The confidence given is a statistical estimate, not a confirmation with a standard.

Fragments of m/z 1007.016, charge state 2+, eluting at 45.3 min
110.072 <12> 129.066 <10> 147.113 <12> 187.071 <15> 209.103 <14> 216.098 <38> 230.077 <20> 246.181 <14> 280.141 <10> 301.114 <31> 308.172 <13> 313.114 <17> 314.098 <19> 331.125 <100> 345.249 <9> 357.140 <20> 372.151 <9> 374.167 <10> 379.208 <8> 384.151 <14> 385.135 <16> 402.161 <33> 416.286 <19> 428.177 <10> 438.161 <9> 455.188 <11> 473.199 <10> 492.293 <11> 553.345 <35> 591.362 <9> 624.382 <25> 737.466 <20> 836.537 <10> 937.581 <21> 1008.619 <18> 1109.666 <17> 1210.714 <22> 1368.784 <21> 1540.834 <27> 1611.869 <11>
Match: TNDAAGDGTTTATVLAHAVVK
Estimated probability: 99%
PTMs: none; Bonds covered: 17 of 20; Observed mass: 2012.017 Da; Order taken from the database: T1-N2, G6-D7, G8-T9
Interpreted peaks: 331.125 b3+, 216.098 b2+, 553.345 y5+, 402.161 b4+, 301.114 internal-NDA, 1540.834 y16+, 624.382 y6+, 1210.714 y12+, 1368.784 y14+, 937.581 y9+, 737.466 y7+, 230.077 internal-ND, 416.286 y4+, 314.098 b3-NH3+, 1008.619 y10+, 1109.666 y11+, 313.114 b3-H2O+, 385.135 b4-NH3+, 187.071 internal-DA, 384.151 b4-H2O+, 209.103 internal-AH, 246.181 y2+, 308.172 internal-HAV, 147.113 y1+, 110.072 imm H, 1611.869 y17+, 455.188 b5-H2O+, 473.199 b5+, 280.141 internal-AHA, 129.066 internal-AG, 836.537 y8+, 374.167 a4+, 372.151 internal-NDAA, 345.249 y3+, 379.208 internal-AHAV

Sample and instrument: Sampled organism(s): Synechococcus elongatus PCC 7942 = FACHB-805. Sample details: strain: PCC 7942; material: isolated thylakoid membranes; genotype: wild type; medium: BG11; treatment: growth light (40 µmol photons m-2 s-1); time: 14 days. The enzyme used for digestion was trypsin. Data acquired on Q Exactive.